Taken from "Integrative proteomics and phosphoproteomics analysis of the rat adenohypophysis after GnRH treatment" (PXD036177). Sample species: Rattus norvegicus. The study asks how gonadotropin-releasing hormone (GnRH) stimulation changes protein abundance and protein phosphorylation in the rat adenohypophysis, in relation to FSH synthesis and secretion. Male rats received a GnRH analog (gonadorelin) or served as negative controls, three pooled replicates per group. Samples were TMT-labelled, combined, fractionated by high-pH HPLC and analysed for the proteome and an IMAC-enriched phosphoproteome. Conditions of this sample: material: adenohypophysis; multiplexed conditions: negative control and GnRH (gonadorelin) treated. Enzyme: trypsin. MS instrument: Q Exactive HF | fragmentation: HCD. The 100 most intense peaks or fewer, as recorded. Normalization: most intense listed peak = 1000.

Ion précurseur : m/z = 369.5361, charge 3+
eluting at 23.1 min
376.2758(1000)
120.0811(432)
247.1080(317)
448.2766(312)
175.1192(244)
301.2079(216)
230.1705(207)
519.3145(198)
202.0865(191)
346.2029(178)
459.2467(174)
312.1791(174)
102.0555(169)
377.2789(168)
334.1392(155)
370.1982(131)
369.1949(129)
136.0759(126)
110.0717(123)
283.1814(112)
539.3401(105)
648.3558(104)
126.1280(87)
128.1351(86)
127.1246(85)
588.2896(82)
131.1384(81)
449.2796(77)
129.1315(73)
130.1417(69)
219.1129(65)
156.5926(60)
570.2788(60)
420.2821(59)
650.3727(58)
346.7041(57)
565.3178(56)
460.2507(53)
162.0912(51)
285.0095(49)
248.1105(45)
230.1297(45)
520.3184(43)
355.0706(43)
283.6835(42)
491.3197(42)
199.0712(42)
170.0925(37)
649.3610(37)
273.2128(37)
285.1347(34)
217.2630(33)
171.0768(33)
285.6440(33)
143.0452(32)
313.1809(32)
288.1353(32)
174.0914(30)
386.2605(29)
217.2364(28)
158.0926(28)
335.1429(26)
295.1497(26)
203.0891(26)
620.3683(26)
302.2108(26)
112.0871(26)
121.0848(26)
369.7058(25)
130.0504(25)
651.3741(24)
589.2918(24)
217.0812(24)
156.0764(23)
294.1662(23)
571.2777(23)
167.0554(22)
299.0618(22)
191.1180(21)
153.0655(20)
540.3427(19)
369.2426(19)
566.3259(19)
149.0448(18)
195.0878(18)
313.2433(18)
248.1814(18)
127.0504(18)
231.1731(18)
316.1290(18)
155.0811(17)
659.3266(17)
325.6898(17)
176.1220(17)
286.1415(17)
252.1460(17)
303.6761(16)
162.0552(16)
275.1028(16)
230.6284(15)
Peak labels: 175.1192 = y1 | 312.1791 = y2 | 156.5926 = y2++ | 459.2467 = y3 | 230.1297 = y3++ | 588.2896 = y4 | 659.3266 = y5 | 301.2079 = b1 | 448.2766 = b2 | 519.3145 = b3 | 648.3558 = b4 | 158.0926 = y1-NH3 | 294.1662 = y2-H2O | 295.1497 = y2-NH3 | 570.2788 = y4-H2O | 285.6440 = y4-H2O++ | 273.2128 = a1 | 420.2821 = a2 | 491.3197 = a3 | 102.0555 = imm E | 110.0717 = imm H | 112.0871 = imm R-NH3 | 120.0811 = imm F | 230.1705 = cleaved tag | 126.1280 = reporter | 127.1246 = reporter | 128.1351 = reporter | 129.1315 = reporter | 130.1417 = reporter | 131.1384 = reporter | 121.0848 = imm F isotope | 176.1220 = y1 isotope | 231.1731 = cleaved tag isotope | 302.2108 = b1 isotope | 313.1809 = y2 isotope | 449.2796 = b2 isotope | 460.2507 = y3 isotope | 520.3184 = b3 isotope | 571.2777 = y4-H2O isotope | 589.2918 = y4 isotope | 649.3610 = b4 isotope
First choice: [+229.1629]-AFAEFHR (99%)
Mods: a TMT 6/10/11-plex tag on the N-terminus | Calculated monoisotopic mass: 1105.5872 Da | Intensity explained: 48% | Backbone bonds with an ion: 6 of 6